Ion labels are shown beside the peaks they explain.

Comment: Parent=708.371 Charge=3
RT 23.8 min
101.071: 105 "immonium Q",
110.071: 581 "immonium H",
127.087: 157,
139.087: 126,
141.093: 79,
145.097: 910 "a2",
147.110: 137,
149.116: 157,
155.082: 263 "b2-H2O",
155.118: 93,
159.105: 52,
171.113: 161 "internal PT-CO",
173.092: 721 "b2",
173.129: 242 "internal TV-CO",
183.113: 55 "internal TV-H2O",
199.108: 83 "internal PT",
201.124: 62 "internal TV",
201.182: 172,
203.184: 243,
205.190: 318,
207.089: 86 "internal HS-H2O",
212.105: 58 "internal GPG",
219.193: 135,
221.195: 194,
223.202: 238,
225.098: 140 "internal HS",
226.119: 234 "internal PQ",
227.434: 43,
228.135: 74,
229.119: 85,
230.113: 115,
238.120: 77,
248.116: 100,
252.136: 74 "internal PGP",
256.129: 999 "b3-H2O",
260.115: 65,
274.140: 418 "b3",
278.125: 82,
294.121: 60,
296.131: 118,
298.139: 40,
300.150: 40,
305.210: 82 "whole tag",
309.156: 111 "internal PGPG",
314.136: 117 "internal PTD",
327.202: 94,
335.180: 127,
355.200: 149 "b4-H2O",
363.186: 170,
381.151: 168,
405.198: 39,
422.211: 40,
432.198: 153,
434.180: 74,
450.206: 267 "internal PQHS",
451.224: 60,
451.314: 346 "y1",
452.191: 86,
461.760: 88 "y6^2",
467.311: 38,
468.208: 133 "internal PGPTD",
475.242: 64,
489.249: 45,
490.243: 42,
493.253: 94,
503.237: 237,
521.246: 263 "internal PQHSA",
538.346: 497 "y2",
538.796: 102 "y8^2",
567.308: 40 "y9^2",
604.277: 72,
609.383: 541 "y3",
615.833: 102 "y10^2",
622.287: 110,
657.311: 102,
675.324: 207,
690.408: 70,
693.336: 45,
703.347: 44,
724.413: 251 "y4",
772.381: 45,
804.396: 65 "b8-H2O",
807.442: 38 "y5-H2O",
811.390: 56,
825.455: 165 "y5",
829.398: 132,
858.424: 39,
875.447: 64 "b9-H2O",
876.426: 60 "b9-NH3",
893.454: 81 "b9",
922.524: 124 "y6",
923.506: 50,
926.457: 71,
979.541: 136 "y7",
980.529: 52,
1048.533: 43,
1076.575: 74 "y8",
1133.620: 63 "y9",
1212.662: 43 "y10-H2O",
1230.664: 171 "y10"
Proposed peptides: {"TATVPQHSAPGPGPTDASK[+304.2054]": "near certain"}
Formula: C84[13C]7H147N26[15N]O31
Monoisotopic mass: 2122.0962 Da
Matched intensity: 62%
Bonds covered: 12 of 18
Precursor neutral mass: 2122.091 Da
Order not fixed by the main ion series: T1-A2, V4-A9

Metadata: The analysed material came from Capra hircus. Conditions of this sample: strain: Anhui white goat; material: ovary; itraq mix: prepubertal and pubertal ovaries. The peptides result from digestion with trypsin. Instrument | Q Exactive HF.